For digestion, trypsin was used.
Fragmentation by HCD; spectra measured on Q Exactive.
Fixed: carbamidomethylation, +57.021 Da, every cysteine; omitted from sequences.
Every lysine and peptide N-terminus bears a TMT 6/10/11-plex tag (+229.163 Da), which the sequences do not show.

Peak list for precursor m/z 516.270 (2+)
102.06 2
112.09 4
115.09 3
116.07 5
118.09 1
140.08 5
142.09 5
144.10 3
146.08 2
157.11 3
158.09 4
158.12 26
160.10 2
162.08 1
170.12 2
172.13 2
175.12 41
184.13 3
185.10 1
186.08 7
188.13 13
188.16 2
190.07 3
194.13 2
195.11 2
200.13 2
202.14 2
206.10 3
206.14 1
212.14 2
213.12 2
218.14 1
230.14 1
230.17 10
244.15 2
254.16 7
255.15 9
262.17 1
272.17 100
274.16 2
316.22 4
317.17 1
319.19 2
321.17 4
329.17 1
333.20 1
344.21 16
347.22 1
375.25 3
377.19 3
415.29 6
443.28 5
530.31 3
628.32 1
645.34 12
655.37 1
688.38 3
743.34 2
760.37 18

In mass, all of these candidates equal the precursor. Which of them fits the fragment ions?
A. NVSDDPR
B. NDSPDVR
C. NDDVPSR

Choose A, NVSDDPR. The matched b and y ions number 7 for A, 2 for B and 2 for C.

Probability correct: 98%
Peak identities:
mz,ion
112.09,imm(R-NH3)
157.11,y_1-H2O
158.09,y_1-NH3
175.12,y_1
230.17,whole tag
254.16,y_2-H2O
255.15,y_2-NH3
272.17,y_2
316.22,a_1
344.21,b_1
415.29,a_2
443.28,b_2
530.31,b_3
628.32,b_4-NH3
645.34,b_4
743.34,b_5-NH3
760.37,b_5